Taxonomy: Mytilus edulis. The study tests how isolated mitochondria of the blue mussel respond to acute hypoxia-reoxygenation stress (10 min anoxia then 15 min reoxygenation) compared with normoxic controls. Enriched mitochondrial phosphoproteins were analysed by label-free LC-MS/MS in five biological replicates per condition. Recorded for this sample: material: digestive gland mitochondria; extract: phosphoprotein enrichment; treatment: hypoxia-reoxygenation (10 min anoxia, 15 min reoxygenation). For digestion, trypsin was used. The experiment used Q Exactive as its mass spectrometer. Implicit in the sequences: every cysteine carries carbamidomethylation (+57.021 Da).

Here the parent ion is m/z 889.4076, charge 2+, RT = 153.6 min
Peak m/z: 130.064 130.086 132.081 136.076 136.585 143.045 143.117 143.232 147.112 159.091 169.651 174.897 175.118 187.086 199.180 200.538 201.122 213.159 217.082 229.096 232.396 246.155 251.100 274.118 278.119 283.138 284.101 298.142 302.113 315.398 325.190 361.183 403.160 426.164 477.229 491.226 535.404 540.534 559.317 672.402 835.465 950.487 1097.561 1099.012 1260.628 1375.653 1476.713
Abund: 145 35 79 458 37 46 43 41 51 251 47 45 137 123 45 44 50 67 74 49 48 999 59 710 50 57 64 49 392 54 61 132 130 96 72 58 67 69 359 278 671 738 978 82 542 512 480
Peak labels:
| m/z | ion |
|---|---|
| 175.118 | y1 |
| 246.155 | y2 |
| 361.183 | y3 |
| 559.317 | y5 |
| 672.402 | y6 |
| 835.465 | y7 |
| 950.487 | y8 |
| 1097.561 | y9 |
| 1260.628 | y10 |
| 1375.653 | y11 |
| 302.113 | b2 |
| 403.160 | b3 |
| 284.101 | b2-H2O |
| 274.118 | a2 |
| 213.159 | internal IV |
| 217.082 | internal TD |
| 426.164 | internal DYF |
| 136.076 | immonium Y |
| 159.091 | immonium W |
First choice: DWTDYFDYIVVDAR
Reliability: very high, 99%
Mods: none
Chemical formula: C83H112N18O26
Monoisotopic mass: 1776.7995 Da
Order not shown by the fragments: D1-W2